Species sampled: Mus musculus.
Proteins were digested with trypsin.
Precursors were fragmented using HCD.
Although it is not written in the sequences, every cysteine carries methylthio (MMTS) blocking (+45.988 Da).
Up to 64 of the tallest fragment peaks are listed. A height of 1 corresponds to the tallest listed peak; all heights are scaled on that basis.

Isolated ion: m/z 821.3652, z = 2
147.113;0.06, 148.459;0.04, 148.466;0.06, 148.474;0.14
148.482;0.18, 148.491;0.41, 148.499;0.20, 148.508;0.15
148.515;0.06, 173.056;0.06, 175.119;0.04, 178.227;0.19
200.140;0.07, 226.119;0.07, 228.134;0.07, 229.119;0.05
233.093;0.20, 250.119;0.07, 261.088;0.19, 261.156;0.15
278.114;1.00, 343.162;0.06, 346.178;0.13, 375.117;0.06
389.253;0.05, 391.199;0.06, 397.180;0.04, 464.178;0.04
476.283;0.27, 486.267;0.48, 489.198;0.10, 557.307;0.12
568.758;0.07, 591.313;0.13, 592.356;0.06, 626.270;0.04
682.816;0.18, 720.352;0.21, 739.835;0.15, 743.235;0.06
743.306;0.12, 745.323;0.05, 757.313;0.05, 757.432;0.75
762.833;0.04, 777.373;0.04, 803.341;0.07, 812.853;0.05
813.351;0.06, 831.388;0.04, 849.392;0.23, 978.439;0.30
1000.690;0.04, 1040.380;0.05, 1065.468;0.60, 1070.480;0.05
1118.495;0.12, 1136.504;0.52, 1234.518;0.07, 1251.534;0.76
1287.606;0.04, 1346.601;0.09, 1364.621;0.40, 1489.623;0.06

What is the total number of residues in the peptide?
Residue count: 14.

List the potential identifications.
YNLDASEEEDSNKK
Probability correct: 0.98

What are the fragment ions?
147.113,y1+
200.140,NL-CO internal
228.134,NL internal
229.119,LD internal
250.119,a2+
261.088,b2-NH3+
278.114,b2+
343.162,NLD internal
389.253,y3+
391.199,b3+
476.283,y4+
489.198,b4-NH3+
568.758,y10++
591.313,y5+
626.270,y11++
682.816,y12++
720.352,y6+
739.835,y13++
812.853,precursor-NH3++
813.351,precursor-NH3++ isotope
831.388,y7-H2O+
849.392,y7+
978.439,y8+
1065.468,y9+
1118.495,y10-H2O+
1136.504,y10+
1234.518,y11-NH3+
1251.534,y11+
1346.601,y12-H2O+
1364.621,y12+